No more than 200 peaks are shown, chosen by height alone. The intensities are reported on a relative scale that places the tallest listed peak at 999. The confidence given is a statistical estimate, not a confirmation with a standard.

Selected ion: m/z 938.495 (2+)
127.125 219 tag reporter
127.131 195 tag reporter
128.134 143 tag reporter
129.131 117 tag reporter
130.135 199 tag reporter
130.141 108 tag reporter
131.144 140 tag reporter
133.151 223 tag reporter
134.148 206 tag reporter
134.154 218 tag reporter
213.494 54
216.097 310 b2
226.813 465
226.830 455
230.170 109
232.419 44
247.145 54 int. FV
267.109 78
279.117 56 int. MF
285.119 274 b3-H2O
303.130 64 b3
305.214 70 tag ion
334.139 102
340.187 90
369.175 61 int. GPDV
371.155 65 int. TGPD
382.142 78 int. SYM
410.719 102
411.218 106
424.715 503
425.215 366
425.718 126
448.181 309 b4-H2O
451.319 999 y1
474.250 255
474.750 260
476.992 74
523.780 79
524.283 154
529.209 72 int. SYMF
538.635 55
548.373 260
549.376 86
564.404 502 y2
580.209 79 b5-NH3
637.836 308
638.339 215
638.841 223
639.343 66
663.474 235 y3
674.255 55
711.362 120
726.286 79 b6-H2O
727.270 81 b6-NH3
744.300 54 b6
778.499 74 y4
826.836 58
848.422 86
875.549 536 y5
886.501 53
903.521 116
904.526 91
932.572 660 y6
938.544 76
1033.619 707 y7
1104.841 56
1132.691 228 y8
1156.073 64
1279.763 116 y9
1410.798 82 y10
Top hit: NTSYMFVTGPDVIK(+304.21)
Match confidence: 0.99
PTMs: a TMTpro tag on K14
Formula: C79[13C]7H135N17[15N]2O25S
Monoisotopic mass: 1874.9773 Da
Explained intensity: 58%
Protein: Propionyl-CoA carboxylase beta chain (pccB, Q6MGR4)
Residues: 194-207
Protein's organism: Bdellovibrio bacteriovorus
Measured neutral mass: 1874.975 Da
Residues the ladder does not order: N1-T2

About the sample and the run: Digestion: trypsin. Acquisition was done on Orbitrap Fusion Lumos.